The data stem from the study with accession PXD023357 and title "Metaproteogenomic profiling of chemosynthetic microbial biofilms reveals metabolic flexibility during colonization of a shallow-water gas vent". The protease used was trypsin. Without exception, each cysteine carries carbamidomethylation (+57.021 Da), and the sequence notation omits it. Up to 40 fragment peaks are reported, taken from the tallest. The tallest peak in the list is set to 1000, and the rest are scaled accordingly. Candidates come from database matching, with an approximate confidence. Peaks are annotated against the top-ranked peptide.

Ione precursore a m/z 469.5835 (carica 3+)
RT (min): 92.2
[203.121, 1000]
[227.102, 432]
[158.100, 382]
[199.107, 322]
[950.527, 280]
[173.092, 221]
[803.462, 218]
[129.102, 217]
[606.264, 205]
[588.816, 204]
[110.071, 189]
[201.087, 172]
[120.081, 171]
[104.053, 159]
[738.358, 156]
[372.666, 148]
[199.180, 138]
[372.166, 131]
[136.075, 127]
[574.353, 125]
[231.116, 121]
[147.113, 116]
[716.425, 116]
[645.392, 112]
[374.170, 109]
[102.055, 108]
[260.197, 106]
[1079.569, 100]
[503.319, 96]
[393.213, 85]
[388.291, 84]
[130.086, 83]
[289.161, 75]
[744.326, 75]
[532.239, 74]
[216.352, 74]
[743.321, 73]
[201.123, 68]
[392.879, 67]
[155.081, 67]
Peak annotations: 147.113 = y1, 260.197 = y2, 388.291 = y3, 503.319 = y4, 574.353 = y5, 645.392 = y6, 716.425 = y7, 803.462 = y8, 950.527 = y9, 1079.569 = y10, 588.816 = y11^2, 392.879 = y11^3, 231.116 = b2, 129.102 = y1-H2O, 130.086 = y1-NH3, 203.121 = a2, 199.107 = internal PE-CO, 227.102 = internal PE, 374.170 = internal PEF, 532.239 = internal PEFSA, 102.055 = imm(E), 104.053 = imm(M), 120.081 = imm(F), 393.213 = y11^3 M+1
Rank 1: MVPEFSAAADKLK
Chance of being right: 99%
Molecular formula: C63H103N15O19S
Explained intensity: 66%
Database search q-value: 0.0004
Precursor neutral mass: 1405.729 Da
Order taken from the database: M1-V2